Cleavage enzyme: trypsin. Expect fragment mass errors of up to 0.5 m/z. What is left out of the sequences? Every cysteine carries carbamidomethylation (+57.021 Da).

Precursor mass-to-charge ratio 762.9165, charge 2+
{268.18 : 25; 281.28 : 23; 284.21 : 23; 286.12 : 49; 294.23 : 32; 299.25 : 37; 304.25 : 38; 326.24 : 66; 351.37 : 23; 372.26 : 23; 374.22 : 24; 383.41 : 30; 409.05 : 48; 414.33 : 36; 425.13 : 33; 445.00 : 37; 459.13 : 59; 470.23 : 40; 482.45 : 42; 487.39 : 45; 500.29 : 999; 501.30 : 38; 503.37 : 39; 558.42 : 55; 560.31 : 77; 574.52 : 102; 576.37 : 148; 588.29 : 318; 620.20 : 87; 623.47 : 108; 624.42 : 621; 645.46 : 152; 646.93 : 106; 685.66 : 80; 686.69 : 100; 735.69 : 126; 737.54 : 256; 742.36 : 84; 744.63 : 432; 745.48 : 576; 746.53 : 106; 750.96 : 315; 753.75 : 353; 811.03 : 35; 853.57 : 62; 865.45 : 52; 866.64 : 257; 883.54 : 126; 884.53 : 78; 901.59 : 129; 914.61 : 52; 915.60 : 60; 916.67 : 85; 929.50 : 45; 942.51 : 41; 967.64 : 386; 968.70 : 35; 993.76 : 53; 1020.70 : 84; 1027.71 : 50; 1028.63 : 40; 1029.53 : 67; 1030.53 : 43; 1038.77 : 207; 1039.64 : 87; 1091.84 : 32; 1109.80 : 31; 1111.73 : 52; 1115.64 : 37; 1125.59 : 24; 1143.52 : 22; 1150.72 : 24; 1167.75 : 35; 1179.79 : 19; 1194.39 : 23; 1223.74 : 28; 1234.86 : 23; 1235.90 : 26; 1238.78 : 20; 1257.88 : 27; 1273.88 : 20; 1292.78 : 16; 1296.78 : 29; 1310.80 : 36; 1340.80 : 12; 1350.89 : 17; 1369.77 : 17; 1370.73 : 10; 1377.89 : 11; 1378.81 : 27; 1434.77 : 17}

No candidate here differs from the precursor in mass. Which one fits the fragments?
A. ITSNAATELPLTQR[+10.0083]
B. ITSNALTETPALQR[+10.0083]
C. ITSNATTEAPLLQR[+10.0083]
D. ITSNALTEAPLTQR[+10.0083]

Option A: ITSNAATELPLTQR[+10.0083].

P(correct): 0.99
Peaks accounted for: 284.21 (b3-H2O), 414.33 (y3), 470.23 (b5-NH3), 487.39 (b5), 558.42 (b6), 624.42 (y5), 646.93 (y12-H2O^2+), 737.54 (y6), 753.75 (parent-H2O^2+), 866.64 (y7), 883.54 (b9-H2O), 901.59 (b9), 967.64 (y8), 968.70 (y8 isotope), 1020.70 (y9-H2O), 1038.77 (y9), 1039.64 (y9 isotope), 1109.80 (y10), 1111.73 (b11), 1223.74 (y11), 1292.78 (y12-H2O), 1310.80 (y12), 1340.80 (b13)